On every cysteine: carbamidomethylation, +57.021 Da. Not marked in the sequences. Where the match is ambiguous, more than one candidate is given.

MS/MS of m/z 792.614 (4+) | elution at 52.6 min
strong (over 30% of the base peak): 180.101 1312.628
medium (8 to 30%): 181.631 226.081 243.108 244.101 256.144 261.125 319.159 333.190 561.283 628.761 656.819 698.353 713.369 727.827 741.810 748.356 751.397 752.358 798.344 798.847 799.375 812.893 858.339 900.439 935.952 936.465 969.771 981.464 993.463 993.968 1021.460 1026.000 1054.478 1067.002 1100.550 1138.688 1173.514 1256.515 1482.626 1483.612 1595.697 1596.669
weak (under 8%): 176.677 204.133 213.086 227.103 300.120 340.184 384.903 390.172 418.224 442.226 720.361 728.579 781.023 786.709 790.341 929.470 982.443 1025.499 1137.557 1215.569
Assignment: IM[Oxidation]PWYNCHPVSDPELPDSITTHPMWK [90%]
Elemental formula: C143H207N35O41S3
Calculated mass: 3166.4351 Da
Explained intensity: 29%
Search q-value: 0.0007
Order not shown by the fragments: I1-M2, P3-H8, P9-L15, S18-I19, T20-H22, P23-M24, W25-K26
Annotation: 261.125: b2; 300.120: internal SDP; 333.190: y2; 340.184: internal PEL; 561.283: y4; 656.819: y11++; 798.344: b13-H2O++; 798.847: b13-H2O++ M+1; 900.439: y7; 969.771: y24+++; 1025.499: y18++; 1026.000: y18++ M+1; 1100.550: y9; 1215.569: y10; 1312.628: y11; 1596.669: b13-NH3

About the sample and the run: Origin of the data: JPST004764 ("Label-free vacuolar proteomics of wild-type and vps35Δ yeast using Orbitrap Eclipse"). The sample material stems from Saccharomyces cerevisiae. The study asks which proteins, especially retromer cargoes, accumulate in the vacuole when the retromer subunit Vps35 is missing. Vacuoles were isolated from wild-type and vps35 deletion budding yeast grown to stationary phase and compared by label-free proteomics. The sample: strain: BY4741; material: isolated vacuoles; genotype: vps35 deletion; time: stationary phase. Proteolysis was carried out with trypsin. Instrument: Orbitrap Eclipse (fragmentation by HCD).